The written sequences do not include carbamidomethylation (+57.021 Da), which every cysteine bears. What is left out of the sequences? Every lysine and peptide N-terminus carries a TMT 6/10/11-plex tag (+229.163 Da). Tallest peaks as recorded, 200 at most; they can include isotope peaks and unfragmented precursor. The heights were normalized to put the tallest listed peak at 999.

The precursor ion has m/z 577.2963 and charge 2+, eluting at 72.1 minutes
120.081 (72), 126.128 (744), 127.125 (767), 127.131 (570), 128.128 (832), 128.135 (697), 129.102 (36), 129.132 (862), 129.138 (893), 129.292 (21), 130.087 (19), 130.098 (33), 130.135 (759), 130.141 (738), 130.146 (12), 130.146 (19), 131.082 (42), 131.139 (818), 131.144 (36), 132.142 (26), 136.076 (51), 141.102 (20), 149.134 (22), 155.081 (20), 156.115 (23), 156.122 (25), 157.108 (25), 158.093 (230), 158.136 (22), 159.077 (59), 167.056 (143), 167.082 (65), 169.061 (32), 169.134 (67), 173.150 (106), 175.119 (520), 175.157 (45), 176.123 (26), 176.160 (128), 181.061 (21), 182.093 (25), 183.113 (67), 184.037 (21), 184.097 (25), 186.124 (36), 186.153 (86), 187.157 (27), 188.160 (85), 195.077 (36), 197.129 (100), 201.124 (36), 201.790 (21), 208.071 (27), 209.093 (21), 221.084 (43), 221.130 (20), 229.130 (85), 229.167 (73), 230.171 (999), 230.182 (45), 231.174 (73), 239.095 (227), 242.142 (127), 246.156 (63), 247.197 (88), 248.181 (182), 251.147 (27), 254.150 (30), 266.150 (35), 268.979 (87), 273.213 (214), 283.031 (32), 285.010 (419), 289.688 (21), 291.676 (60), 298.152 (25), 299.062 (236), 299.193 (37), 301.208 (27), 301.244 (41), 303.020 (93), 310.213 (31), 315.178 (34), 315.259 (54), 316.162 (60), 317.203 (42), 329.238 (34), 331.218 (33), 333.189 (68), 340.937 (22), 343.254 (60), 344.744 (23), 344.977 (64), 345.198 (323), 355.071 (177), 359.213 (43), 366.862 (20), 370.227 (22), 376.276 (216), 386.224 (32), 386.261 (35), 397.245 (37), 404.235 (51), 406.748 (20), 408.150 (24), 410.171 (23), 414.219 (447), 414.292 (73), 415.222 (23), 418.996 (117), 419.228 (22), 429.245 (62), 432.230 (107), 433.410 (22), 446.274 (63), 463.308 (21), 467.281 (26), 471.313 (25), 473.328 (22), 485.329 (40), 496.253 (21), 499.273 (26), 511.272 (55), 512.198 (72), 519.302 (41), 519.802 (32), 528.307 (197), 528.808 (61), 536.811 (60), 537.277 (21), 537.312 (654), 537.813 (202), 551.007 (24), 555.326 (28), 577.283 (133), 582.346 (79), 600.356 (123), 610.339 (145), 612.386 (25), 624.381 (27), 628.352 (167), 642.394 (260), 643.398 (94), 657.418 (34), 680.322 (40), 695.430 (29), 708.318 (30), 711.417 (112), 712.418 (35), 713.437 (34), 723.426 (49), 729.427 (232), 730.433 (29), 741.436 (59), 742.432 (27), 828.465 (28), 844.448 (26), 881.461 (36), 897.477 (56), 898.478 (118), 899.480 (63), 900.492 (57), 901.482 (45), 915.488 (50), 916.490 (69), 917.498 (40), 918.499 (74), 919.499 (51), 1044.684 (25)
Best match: DS[+79.9663]PVLSAR
How sure: 99%
Alternatives: none close
PTMs: phosphorylation on S2
Molecular formula: C43[13C]4H82N12[15N]O18P
Theoretical neutral mass: 1152.5743 Da
Precursor mass error: +3.3 ppm
Share of listed intensity explained: 60%
Cleavages seen: 6 of 7
From protein: PHD and RING finger domain-containing protein 1 (Phrf1, A6H619)
Protein's organism: Mus musculus
Measured neutral mass: 1152.578 Da
Peak labels: 126.13 -> tag reporter | 127.13 -> tag reporter | 127.13 -> tag reporter | 128.13 -> tag reporter | 128.14 -> tag reporter | 129.13 -> tag reporter | 129.14 -> tag reporter | 130.14 -> tag reporter | 130.14 -> tag reporter | 130.15 -> tag reporter | 130.15 -> tag reporter | 131.14 -> tag reporter | 131.14 -> tag reporter | 132.14 -> tag reporter isotope | 157.11 -> y1-H2O | 158.09 -> y1-NH3 | 175.12 -> y1 | 176.12 -> y1 isotope | 229.13 -> y2-NH3 | 230.17 -> tag ion | 231.17 -> tag ion isotope | 246.16 -> y2 | 310.21 -> PVL internal | 315.18 -> y3-H2O | 316.16 -> y3-NH3 | 317.20 -> a1 | 333.19 -> y3 | 345.20 -> b1 | 397.25 -> PVLS internal | 414.22 -> b2-H3PO4 | 415.22 -> b2-H3PO4 isotope | 429.25 -> y4-NH3 | 446.27 -> y4 | 511.27 -> b3-H3PO4 | 512.20 -> b2 | 528.31 -> p-H3PO4++ | 528.81 -> p-H3PO4++ isotope | 610.34 -> b4-H3PO4 | 624.38 -> y6-H2O | 642.39 -> y6 | 643.40 -> y6 isotope | 680.32 -> a4 | 708.32 -> b4 | 711.42 -> y7-H3PO4 | 712.42 -> y7-H3PO4 isotope | 723.43 -> b5-H3PO4

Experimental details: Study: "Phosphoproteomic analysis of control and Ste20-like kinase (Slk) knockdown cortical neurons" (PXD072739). The sample material stems from Mus musculus. Conditions of this sample: material: cultured cortical neurons; time: 14-15 days in vitro; medium: Basal Medium Eagle with B-27, FBS, glucose, L-glutamine; extract: phosphopeptide enrichment; mixed conditions: control vector (channels 126-128C) and Slk knockdown shRNA (channels 129N-131). The sample was digested using trypsin. Setup: Q Exactive, HCD.